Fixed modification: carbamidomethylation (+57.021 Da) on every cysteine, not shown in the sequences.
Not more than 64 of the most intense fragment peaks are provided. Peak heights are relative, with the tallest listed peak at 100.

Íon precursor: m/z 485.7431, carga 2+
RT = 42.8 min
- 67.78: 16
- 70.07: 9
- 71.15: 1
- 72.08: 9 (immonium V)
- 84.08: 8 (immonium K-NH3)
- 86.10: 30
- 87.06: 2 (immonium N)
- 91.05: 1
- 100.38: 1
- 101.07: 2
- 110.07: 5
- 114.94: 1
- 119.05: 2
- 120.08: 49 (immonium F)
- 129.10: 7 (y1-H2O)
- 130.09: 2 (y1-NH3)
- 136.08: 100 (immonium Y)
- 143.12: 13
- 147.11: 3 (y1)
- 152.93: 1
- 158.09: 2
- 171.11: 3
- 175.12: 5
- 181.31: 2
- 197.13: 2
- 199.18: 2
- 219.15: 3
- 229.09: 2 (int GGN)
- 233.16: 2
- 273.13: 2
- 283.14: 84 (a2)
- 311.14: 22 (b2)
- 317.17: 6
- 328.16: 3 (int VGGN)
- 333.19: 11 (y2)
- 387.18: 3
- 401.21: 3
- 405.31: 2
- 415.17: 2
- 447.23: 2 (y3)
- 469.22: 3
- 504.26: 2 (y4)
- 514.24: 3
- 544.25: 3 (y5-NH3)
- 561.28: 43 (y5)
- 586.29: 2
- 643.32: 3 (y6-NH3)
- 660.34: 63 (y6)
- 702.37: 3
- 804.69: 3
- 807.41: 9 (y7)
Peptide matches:
1. YFVGGNWK: 99%
Elemental formula: C48H63N11O11
Error: +0.8 ppm
Matched intensity: 76%
Backbone bonds with an ion: 7 of 7
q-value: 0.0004

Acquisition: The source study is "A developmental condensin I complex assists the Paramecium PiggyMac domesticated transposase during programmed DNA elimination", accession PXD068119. This one is from Paramecium tetraurelia. Proteins were proteolysed with trypsin. Mass spectrometer used: timsTOF Pro 2.